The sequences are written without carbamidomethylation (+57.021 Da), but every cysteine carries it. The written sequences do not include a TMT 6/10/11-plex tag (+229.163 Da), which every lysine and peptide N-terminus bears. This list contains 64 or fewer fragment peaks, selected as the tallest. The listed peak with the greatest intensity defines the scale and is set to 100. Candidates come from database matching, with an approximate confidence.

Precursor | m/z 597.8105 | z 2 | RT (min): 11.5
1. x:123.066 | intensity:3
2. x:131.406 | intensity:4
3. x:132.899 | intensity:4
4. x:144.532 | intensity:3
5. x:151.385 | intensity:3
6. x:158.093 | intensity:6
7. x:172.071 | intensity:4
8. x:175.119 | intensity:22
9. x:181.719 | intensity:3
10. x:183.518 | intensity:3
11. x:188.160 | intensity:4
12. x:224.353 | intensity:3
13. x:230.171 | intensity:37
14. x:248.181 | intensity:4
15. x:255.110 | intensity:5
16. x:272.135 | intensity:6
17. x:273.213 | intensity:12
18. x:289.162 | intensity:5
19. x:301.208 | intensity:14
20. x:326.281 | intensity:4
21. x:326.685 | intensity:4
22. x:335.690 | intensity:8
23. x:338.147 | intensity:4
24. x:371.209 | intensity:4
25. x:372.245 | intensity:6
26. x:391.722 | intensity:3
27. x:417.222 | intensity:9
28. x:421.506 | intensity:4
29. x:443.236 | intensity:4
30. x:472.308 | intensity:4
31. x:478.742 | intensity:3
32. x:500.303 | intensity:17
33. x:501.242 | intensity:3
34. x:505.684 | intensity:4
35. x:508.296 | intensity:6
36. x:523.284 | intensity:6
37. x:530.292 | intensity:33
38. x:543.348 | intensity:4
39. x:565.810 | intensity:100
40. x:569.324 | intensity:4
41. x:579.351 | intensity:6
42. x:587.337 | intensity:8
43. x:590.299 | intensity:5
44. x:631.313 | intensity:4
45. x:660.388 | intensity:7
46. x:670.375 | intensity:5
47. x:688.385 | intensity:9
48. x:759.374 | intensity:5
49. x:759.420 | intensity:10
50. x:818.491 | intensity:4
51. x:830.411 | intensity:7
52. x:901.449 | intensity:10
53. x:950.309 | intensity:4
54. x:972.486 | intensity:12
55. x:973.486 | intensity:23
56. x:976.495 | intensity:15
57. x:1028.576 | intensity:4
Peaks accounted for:
- y1, 175.119
- y2, 289.162
- b1, 301.208
- b2, 372.245
- b3, 500.303
- b4, 587.337
- b5, 688.385
- b6, 759.420
- y1-NH3, 158.093
- y2-NH3, 272.135
- y4-CH4SO, 443.236
- y6-CH4SO, 631.313
- y7-CH4SO, 759.374
- y8-CH4SO, 830.411
- b4-H2O, 569.324
- b5-H2O, 670.375
- a1, 273.213
- a3, 472.308
- a5, 660.388
- p-CH4SO 2+, 565.810
- intact tag, 230.171
Potential peptides:
* AAQSTAM[Oxidation]NR	0.99
Modified residues: oxidation on M7
Formula: C44[13C]4H84N15[15N]O17S
Calculated mass: 1193.6026 Da
Error: +3.3 ppm
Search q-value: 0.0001
Source protein: Vesicle-fusing ATPase (Nsf, P46460)
Location: 447-455
Neutral mass: 1193.606 Da

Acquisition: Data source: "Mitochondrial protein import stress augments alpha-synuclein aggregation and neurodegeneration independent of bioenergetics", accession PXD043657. This sample is of Mus musculus origin. Sample details: material: spinal cord, Triton X-100 insoluble fraction; extract: 0.5% Triton X-100 insoluble fraction. Proteins were subjected to digestion with trypsin. Instrument = Orbitrap Fusion Lumos.